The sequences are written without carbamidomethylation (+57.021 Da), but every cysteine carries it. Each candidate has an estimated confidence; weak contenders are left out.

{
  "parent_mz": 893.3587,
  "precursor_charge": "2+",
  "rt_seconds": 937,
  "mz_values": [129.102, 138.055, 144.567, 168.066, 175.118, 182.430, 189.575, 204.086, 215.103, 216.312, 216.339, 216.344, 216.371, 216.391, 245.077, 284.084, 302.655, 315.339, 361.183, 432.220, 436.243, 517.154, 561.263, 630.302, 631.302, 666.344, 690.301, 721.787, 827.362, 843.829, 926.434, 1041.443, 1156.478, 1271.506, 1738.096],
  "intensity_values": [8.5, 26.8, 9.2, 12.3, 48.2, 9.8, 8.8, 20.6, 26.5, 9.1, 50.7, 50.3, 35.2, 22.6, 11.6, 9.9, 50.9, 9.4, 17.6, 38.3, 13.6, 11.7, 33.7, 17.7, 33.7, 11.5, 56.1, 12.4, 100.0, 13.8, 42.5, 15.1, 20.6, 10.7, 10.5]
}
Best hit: VDEGNDDDVHEEAADR
Confidence: secure, 99%
Mods: none; Molecular formula: C69H104N22O34; Error: -3.2 ppm; Intensity explained: 51%; Bonds covered: 13 of 15; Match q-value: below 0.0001; Measured neutral mass: 1784.703 Da
Explained peaks: 175.12 is y1, 215.10 is b2, 245.08 is int(DE), 361.18 is y3, 432.22 is y4, 561.26 is y5, 690.30 is y6, 721.79 is y13++, 827.36 is y7, 843.83 is y15++, 926.43 is y8, 1041.44 is y9, 1156.48 is y10, 1271.51 is y11

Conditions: The sample was sourced from Echinococcus multilocularis. The sample: material: metacestode vesicle tissue; method: nanoLC C18, Q Exactive, data-dependent label-free. Protease for the digest: trypsin. Acquired with HCD fragmentation.